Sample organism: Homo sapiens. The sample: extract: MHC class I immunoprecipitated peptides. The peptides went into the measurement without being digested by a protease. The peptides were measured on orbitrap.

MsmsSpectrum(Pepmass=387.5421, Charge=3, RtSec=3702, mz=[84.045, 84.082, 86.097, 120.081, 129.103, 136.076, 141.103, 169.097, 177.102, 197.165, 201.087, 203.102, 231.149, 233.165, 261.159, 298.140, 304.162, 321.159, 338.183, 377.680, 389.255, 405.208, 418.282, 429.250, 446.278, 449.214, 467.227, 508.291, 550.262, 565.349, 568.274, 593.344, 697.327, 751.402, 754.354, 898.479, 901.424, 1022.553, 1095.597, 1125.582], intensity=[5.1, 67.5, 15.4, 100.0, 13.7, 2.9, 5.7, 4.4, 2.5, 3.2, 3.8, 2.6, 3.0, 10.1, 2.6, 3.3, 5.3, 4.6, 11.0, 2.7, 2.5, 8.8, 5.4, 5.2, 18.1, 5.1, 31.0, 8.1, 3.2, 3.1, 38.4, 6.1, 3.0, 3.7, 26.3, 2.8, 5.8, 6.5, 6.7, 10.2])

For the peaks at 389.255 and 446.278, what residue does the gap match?
Delta = 57.023; match: glycine (G) (residue mass 57.021).

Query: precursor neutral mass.
1159.604 Da. Working: subtract the proton mass 1.00728 from the m/z, then multiply by 3.

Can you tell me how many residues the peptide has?
Number of residues: 9.

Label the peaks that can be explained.
84.045 Imm-E-H2O; 84.082 Imm-K-NH3; 86.097 Imm-L/I; 120.081 Imm-F; 136.076 Imm-Y; 233.165 int LF-CO; 261.159 int LF; 321.159 y2-NH3+; 338.183 y2+; 377.680 y6-H2O++; 389.255 b3+; 418.282 a4+; 429.250 b4-NH3+; 446.278 b4+; 449.214 y3-H2O+; 467.227 y3+; 550.262 y4-H2O+; 565.349 a5+; 568.274 y4+; 593.344 b5+; 697.327 y5-H2O+; 754.354 y6-H2O+; 901.424 y7-H2O+

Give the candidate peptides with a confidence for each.
KLFGFTERY
ID confidence: high, 99%

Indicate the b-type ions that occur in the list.
b3, b4 and b5.